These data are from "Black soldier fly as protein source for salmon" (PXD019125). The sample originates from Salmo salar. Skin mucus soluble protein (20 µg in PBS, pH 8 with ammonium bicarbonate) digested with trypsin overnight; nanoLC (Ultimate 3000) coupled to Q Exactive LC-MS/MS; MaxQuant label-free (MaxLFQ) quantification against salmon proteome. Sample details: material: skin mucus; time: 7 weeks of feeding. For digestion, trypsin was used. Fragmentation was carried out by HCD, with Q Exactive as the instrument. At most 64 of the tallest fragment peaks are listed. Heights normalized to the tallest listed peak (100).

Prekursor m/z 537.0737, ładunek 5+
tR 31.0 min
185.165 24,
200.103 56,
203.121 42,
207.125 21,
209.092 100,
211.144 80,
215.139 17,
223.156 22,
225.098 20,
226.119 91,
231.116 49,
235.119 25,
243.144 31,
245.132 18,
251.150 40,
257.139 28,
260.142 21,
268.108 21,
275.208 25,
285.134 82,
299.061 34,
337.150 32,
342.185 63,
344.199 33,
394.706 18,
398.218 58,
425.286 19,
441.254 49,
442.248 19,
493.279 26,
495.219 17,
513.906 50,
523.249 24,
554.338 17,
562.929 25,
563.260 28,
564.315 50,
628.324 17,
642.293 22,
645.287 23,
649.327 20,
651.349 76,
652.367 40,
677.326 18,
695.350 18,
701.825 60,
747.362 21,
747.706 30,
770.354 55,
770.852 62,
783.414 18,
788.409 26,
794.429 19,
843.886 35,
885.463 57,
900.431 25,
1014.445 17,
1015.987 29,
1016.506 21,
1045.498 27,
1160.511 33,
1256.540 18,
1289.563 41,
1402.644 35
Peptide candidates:
  AQNKPLMVIFHLEDC[+57.0215]PHSASMKK	almost certain, 99%
Molecular formula: C117H189N33O33S3
Calculated monoisotopic mass: 2680.3288 Da
Precursor mass error: +1.2 ppm
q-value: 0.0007
Measured neutral mass: 2680.332 Da
Peak assignments:
internal FH	285.13
internal PL	211.14
y6	651.35
internal PLM	342.19
y13^2 iso1	770.85
y12^2	701.83
internal IFH	398.22
y8	885.46
b2	200.10
y13^2	770.35
y13^3	513.91
y5	564.32
internal PLMV	441.25
internal MV	231.12
internal MV-28	203.12
y11	1289.56
b6	652.37
internal HL	251.15
y14^2	843.89
y12	1402.64
y10	1160.51
internal LMV	344.20
internal NK	243.14
b17^2	1015.99
y14^3 iso1	563.26
internal FH-28	257.14
y9	1045.50
y7	788.41
y4	493.28
y2	275.21
y15^2	900.43
internal PH	235.12
y14^3	562.93
y9^2	523.25
y11^2	645.29
internal HL-28	223.16
internal PH-28	207.13
internal MK	260.14
y19^3	747.36
internal HS	225.10
y7^2	394.71
b7	783.41
internal LM	245.13
y17^3	677.33
internal PLMVI	554.34
internal HLED	495.22